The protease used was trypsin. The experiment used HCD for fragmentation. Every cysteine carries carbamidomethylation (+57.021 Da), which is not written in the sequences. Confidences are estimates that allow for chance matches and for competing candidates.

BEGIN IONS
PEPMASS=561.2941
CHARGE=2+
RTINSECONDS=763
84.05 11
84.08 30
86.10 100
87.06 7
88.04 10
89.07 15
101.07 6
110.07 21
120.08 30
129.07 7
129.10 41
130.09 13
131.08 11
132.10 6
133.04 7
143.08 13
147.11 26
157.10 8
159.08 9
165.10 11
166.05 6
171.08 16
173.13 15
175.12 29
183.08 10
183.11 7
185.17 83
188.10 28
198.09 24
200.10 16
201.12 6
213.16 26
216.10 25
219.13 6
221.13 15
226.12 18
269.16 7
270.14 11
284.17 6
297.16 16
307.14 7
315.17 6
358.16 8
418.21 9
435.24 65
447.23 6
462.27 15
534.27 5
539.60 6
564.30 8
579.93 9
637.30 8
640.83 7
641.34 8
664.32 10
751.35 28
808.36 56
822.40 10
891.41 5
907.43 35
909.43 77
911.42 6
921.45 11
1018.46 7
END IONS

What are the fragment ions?
175.12: y1 +R
462.27: y4 +STV
664.32: y6 +SD
751.35: y7 +S
822.40: y8 +A
909.43: y9 +S
213.16: b2 +LV
891.41: y9-H2O
185.17: a2
86.10: imm(L/I)
88.04: imm(D)

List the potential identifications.
- LVSASSDSTVR (99%)

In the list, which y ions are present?
y1, y4, y6, y7, y8 and y9.

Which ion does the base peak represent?
mz=86.10; ion=imm(L/I); description=the immonium ion of leucine or isoleucine